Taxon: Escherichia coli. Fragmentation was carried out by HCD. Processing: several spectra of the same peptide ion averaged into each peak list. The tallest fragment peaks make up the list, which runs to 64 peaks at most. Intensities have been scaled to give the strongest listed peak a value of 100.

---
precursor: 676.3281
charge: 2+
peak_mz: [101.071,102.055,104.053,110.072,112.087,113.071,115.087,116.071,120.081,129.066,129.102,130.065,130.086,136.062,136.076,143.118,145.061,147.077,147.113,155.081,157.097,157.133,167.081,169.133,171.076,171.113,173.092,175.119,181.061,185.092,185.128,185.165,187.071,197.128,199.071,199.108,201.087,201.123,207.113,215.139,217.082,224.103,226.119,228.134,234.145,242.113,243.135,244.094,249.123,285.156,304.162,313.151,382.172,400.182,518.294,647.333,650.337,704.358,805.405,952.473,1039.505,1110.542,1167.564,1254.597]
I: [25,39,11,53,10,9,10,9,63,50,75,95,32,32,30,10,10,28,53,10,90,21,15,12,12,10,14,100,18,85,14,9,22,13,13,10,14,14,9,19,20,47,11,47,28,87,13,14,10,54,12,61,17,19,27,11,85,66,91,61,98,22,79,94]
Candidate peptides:
1) PSGASFTGETIER (prob. 99%)
Mods: none; Calculated monoisotopic mass: 1350.6416 Da; Share of listed intensity explained: 63%; Taxon: Escherichia coli; Order taken from the database: T10-I11
Fragment assignments:
ion	m/z
y1	175.119
y9	1039.505
y12	1254.597
y7	805.405
a2	157.097
b3	242.113
b2	185.092
y11	1167.564
y6	704.358
imm. F	120.081
b4	313.151
y8	952.473
a4	285.156
internal GA	129.066
b3-H2O	224.103
imm. E	102.055
y4	518.294
internal GA-CO	101.071
internal GE	187.071
y10	1110.542
internal TI	215.139
b5	400.182
b5-H2O	382.172
b2-H2O	167.081
internal TI-H2O	197.128
internal IE	243.135
y2	304.162
y5	647.333
internal FT	249.123
internal SG	145.061
imm. R-NH3	112.087